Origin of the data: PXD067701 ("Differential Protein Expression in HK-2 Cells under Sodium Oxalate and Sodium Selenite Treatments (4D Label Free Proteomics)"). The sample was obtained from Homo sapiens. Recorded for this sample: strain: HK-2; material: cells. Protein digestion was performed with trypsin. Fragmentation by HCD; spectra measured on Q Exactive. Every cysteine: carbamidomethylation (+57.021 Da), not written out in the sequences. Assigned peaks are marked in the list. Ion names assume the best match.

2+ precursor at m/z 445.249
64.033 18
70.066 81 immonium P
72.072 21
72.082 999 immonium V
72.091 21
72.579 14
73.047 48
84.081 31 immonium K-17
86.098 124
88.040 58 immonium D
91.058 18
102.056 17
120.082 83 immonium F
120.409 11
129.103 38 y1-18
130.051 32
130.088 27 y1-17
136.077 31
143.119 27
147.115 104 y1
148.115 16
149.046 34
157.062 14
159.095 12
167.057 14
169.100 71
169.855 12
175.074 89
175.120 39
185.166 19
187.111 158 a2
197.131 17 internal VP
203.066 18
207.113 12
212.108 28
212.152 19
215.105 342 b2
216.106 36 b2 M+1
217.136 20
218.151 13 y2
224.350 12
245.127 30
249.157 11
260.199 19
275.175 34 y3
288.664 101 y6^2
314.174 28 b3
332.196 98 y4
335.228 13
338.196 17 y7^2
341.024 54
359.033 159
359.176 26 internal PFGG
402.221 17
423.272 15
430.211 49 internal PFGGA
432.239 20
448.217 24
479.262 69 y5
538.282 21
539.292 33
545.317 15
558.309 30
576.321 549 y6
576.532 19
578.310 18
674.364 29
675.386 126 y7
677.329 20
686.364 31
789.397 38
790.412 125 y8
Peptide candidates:
1. VDVPFGGAK	secure, 99%
Elemental formula: C41H64N10O12
Calculated mass: 888.4705 Da
Share of listed intensity explained: 69%
Bonds covered: 8 of 8
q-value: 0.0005
Neutral mass: 888.483 Da
Peptide ends: one end was not made by the enzyme
Residues the ladder does not order: none